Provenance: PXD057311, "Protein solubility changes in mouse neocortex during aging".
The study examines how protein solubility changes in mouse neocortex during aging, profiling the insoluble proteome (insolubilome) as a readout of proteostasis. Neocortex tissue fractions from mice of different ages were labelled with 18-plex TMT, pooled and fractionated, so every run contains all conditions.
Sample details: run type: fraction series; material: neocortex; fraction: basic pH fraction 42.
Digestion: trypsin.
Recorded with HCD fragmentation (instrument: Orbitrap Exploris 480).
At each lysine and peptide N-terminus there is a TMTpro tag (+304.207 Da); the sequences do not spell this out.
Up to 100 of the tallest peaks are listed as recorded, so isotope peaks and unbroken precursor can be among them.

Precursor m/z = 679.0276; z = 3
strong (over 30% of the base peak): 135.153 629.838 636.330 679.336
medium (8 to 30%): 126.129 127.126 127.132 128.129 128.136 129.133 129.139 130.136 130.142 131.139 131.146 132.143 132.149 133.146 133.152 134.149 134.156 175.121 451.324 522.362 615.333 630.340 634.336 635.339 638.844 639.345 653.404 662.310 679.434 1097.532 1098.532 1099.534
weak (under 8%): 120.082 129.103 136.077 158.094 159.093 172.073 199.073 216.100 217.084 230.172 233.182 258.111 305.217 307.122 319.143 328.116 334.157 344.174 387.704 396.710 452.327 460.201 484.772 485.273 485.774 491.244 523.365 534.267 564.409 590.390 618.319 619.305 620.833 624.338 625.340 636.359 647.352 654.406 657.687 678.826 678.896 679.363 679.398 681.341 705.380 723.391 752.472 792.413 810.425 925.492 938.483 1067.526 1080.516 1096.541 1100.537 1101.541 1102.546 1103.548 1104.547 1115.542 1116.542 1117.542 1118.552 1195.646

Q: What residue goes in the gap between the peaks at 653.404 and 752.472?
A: A gap of 99.068 fits valine (V), residue mass 99.068.

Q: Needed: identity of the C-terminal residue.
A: K = lysine.

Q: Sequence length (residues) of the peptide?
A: 13 residues in total.

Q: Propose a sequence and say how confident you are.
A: TTESSQESEVMAK (prob. 0.99)

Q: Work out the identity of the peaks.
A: [(451.324, "y1"), (522.362, "y2"), (653.404, "y3"), (752.472, "y4"), (636.359, "b3"), (723.391, "b4"), (810.425, "b5"), (938.483, "b6"), (1067.526, "b7"), (705.380, "b4-H2O"), (792.413, "b5-H2O"), (305.217, "intact tag"), (126.129, "tag reporter"), (127.126, "tag reporter"), (127.132, "tag reporter"), (128.129, "tag reporter"), (128.136, "tag reporter"), (129.133, "tag reporter"), (129.139, "tag reporter"), (130.136, "tag reporter"), (130.142, "tag reporter"), (131.139, "tag reporter"), (131.146, "tag reporter"), (132.143, "tag reporter"), (132.149, "tag reporter"), (133.146, "tag reporter"), (133.152, "tag reporter"), (134.149, "tag reporter"), (134.156, "tag reporter"), (135.153, "tag reporter"), (452.327, "y1 M+1"), (523.365, "y2 M+1"), (654.406, "y3 M+1")]

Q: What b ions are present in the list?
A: b3, b4, b5, b6 and b7.

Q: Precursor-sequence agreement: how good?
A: The computed m/z is 679.0218; the error is therefore +8.5 ppm.

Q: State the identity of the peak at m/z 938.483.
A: The peak at m/z 938.483 comes from b6, that is, the first 6 residues (TTESSQ), charge 1+.